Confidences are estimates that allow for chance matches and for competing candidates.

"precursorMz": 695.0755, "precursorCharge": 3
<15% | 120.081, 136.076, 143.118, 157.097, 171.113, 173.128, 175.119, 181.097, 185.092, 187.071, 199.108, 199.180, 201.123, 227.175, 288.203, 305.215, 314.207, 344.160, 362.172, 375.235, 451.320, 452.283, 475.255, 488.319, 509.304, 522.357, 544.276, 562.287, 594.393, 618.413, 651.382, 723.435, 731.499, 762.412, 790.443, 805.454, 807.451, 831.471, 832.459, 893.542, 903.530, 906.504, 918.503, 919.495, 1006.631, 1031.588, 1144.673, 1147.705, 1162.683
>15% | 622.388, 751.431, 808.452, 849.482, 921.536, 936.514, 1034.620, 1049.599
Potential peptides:
1. [TMTpro]-FGLEGLLLSPTYLSLR [99%]
Modifications: a TMTpro tag on the N-terminus
Chemical formula: C92[13C]7H160N20[15N]2O26
Precursor error: -0.1 ppm
Explained intensity: 97%
Cleavages seen: 14 of 15
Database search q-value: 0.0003
Protein match: Apical junction component 1 homolog (Ajm1, D3ZTF0)
Protein positions: 768-783
Neutral mass: 2082.205 Da
Residues whose order the peaks leave open: P10-T11
Fragment ions: 808.452 = b5; 849.482 = y7; 921.536 = b6; 936.514 = y8; 1049.599 = y9; 622.388 = b3; 751.431 = b4; 1034.620 = b7; 893.542 = a6; 509.304 = b2; 1162.683 = y10; 651.382 = y5; 175.119 = y1; 452.283 = b1; 1031.588 = y9-H2O; 488.319 = y4; 594.393 = a3; 375.235 = y3; 918.503 = y8-H2O; 199.180 = int. LL-CO; 362.172 = int. PTY; 832.459 = y7-NH3; 171.113 = int. GL; 201.123 = int. LS; 562.287 = int. PTYLS; 831.471 = y7-H2O; 199.108 = int. PT; 143.118 = int. GL-CO; 227.175 = int. LL; 790.443 = b5-H2O; 344.160 = int. PTY-H2O; 1144.673 = y10-H2O; 919.495 = y8-NH3; 136.076 = imm(Y); 187.071 = int. EG; 120.081 = imm(F); 173.128 = int. LS-CO; 157.097 = int. SP-CO; 723.435 = a4; 903.530 = b6-H2O; 1147.705 = b8; 475.255 = int. PTYL; 288.203 = y2; 185.092 = int. SP; 305.215 = cleaved tag; 1006.631 = a7; 181.097 = int. PT-H2O; 314.207 = int. LLS

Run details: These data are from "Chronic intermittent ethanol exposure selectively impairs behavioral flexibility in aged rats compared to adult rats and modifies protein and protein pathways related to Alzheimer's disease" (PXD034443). Sample from Rattus norvegicus. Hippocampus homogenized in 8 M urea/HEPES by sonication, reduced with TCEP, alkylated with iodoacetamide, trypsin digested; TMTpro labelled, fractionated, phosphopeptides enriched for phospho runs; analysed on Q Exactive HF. The sample: material: hippocampus; time: aged (70 weeks old at start); tmt mix: ethanol gavage and water gavage rats; fraction: 2. The proteins underwent trypsin digestion. Measurements were performed with Q Exactive HF as the instrument.